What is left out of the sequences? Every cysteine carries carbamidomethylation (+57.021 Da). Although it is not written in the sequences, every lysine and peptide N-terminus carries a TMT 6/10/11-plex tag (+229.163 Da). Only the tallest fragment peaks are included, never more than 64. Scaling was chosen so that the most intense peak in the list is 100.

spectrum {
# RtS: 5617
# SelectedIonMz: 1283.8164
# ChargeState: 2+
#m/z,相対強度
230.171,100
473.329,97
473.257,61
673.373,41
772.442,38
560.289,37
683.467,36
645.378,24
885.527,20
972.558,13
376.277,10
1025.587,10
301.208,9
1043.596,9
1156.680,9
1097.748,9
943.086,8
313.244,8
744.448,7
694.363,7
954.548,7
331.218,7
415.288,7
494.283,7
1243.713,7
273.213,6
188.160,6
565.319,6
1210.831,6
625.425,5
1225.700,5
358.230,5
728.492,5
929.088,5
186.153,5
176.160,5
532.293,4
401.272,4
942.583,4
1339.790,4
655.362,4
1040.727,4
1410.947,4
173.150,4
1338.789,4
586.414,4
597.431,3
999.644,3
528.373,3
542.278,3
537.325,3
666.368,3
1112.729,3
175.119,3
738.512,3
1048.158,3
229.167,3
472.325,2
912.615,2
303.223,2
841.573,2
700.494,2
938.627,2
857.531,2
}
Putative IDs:
  AGDSIVLSAISILGKPLPK: confident
Theoretical neutral mass: 2565.6078 Da | Precursor mass error: +4.1 ppm | Explained intensity: 86% | Backbone bonds with an ion: 18 of 18 | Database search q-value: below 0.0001 | Species: Mus musculus | Order not fixed by the main ion series: none
Assigned peaks:
230.171  tag ion
273.213  a1
301.208  b1
358.230  b2
376.277  y1
415.288  int GK
473.257  b3
473.329  y2
528.373  int LGK
532.293  a4
542.278  b4-H2O
560.289  b4
586.414  y3
625.425  int LGKP
645.378  a5
655.362  b5-H2O
673.373  b5
683.467  y4
744.448  a6
772.442  b6
857.531  a7
885.527  b7
938.627  y14-H2O++
942.583  b15++
943.086  b15++ 13C
954.548  b8-H2O
972.558  b8
1025.587  b9-H2O
1040.727  y5
1043.596  b9
1097.748  y6
1156.680  b10
1210.831  y7
1225.700  b11-H2O
1243.713  b11
1338.789  b12-H2O
1339.790  b12-H2O 13C
1410.947  y9

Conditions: Sample: Mus musculus. Recorded for this sample: material: skeletal muscle. The protein sample was treated with trypsin for digestion. The data come from Q Exactive HF.